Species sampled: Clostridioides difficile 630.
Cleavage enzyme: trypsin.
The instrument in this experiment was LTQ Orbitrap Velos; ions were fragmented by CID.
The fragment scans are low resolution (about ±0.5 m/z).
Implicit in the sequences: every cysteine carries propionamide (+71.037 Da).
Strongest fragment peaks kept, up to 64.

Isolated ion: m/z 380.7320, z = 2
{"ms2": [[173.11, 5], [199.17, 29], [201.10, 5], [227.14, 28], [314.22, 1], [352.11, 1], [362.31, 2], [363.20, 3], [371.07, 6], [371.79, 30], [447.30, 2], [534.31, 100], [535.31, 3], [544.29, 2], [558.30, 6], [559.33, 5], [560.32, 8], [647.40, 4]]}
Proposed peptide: IISAGATK
Match probability: 90%
Next best: none close
PTMs: none
Theoretical neutral mass: 759.4491 Da
Matched intensity: 82%
Species: Clostridioides difficile
Observed mass: 759.449 Da
Ions assigned: 534.31 y6 | 371.79 parent-H2O++ | 199.17 a2 | 227.14 b2 | 647.40 y7 | 535.31 y6 M+1 | 447.30 y5 | 314.22 b3